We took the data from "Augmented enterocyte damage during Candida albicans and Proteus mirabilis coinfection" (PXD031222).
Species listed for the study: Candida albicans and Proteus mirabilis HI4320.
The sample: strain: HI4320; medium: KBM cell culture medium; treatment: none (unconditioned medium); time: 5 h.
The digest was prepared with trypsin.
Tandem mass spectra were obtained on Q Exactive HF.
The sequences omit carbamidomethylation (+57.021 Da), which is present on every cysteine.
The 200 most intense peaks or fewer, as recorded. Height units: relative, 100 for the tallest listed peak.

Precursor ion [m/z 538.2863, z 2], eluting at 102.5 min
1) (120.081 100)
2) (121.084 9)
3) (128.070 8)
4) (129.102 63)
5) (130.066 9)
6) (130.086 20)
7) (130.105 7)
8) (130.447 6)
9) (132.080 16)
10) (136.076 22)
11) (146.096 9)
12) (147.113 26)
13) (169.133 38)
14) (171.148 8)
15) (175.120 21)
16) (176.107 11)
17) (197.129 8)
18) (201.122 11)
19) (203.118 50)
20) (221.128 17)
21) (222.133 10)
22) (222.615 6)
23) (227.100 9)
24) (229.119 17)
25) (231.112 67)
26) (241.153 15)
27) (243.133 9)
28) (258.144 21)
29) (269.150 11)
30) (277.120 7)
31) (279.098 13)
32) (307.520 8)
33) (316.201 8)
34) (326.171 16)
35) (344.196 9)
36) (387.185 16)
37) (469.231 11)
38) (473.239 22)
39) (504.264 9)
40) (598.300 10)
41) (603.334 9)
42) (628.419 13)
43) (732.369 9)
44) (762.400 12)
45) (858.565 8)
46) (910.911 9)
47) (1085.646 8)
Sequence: [Delta:H(2)C(2)]-FGIEVVEEK, probable, 85%
Error: -1.6 ppm; Cleavages seen: 5 of 8; Protein match: Protein GrpE (grpE, B4F059); Protein positions: 146-154; Protein's organism: Proteus mirabilis; Residues the ladder does not order: F1-G2, V6-E8
Fragment ions: immonium F = 120.081; immonium F isotope = 121.084; y1-H2O = 129.102; y1-NH3 = 130.086; y1-H2O isotope = 130.105; a1 = 146.096; y1 = 147.113; internal EV-CO = 201.122; a2 = 203.118; internal EV = 229.119; b2 = 231.112; internal IE = 243.133; y2-H2O = 258.144; a3 = 316.201; b3 = 344.196; y3-H2O = 387.185; b4 = 473.239; y4 = 504.264; y5 = 603.334